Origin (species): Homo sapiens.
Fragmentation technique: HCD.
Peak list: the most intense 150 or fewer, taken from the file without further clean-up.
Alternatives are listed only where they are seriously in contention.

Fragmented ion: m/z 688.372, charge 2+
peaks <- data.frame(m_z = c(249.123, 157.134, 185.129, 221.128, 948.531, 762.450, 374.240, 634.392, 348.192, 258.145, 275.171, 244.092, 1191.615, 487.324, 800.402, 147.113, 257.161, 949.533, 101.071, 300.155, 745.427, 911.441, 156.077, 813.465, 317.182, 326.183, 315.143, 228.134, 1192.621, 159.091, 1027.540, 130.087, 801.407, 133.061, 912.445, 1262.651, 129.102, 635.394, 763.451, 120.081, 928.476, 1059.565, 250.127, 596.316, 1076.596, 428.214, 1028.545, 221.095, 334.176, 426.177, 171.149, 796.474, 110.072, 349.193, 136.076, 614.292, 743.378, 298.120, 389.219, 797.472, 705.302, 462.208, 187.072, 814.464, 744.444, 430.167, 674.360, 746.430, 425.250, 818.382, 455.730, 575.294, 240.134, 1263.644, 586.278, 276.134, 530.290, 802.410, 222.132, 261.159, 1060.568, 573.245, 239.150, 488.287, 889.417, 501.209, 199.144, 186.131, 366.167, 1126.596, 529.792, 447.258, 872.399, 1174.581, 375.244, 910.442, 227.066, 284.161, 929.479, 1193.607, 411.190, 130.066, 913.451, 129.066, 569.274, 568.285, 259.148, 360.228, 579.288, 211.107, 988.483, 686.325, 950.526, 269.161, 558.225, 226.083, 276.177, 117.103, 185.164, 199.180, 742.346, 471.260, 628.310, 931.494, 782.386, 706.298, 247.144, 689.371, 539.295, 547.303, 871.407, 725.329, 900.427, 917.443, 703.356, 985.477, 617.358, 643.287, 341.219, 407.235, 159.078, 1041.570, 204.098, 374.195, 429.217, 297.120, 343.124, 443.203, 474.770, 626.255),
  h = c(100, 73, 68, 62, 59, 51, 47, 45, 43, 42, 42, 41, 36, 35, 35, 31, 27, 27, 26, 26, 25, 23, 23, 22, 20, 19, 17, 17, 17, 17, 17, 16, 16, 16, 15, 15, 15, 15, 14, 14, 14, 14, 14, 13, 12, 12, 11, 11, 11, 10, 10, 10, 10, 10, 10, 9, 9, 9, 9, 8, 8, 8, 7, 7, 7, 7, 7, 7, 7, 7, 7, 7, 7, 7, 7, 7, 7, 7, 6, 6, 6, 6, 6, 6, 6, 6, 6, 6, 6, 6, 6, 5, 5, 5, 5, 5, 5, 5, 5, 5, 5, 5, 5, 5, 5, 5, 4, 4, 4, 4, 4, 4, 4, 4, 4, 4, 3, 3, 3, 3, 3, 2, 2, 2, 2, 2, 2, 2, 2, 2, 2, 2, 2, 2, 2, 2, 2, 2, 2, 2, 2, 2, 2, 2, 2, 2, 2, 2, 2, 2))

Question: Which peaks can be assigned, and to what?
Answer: 101.071 [immonium Q] | 120.081 [immonium F] | 129.102 [y1-H2O] | 130.087 [y1-NH3] | 147.113 [y1] | 157.134 [a2] | 159.078 [int AD-CO] | 159.091 [immonium W] | 185.129 [b2] | 186.131 [b2 isotope] | 187.072 [int AD] | 228.134 [int VQ] | 244.092 [int DQ] | 257.161 [y2-H2O] | 258.145 [y2-NH3] | 259.148 [y2-NH3 isotope] | 261.159 [int FL] | 275.171 [y2] | 276.134 [int QF] | 276.177 [y2 isotope] | 300.155 [b3] | 315.143 [int QW] | 341.219 [int LVQ] | 360.228 [int FLV] | 374.240 [y3] | 375.244 [y3 isotope] | 389.219 [int QFL] | 411.190 [b4-NH3] | 428.214 [b4] | 429.217 [b4 isotope] | 443.203 [int QWQ] | 474.770 [y7++] | 487.324 [y4] | 488.287 [int QFLV] | 501.209 [int ADQW] | 530.290 [y8-NH3++] | 575.294 [int WQFL] | 596.316 [y9++] | 614.292 [b5] | 634.392 [y5] | 635.394 [y5 isotope] | 725.329 [b6-NH3] | 742.346 [b6] | 745.427 [y6-NH3] | 746.430 [y6-NH3 isotope] | 762.450 [y6] | 763.451 [y6 isotope] | 871.407 [b7-H2O] | 872.399 [b7-NH3] | 889.417 [b7] | 948.531 [y7] | 949.533 [y7 isotope] | 985.477 [b8-NH3] | 1059.565 [y8-NH3] | 1060.568 [y8-NH3 isotope] | 1076.596 [y8] | 1174.581 [y9-NH3] | 1191.615 [y9] | 1192.621 [y9 isotope] | 1262.651 [y10] | 1263.644 [y10 isotope]

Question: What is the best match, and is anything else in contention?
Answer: LADQWQFLVQK, high, 99%
Looks chimeric with: YGLLDPSVFHVK (2+, m/z 687.88): 334.176 [b3] | 447.258 [b4] | 813.465 [y7] | 1041.570 [y9]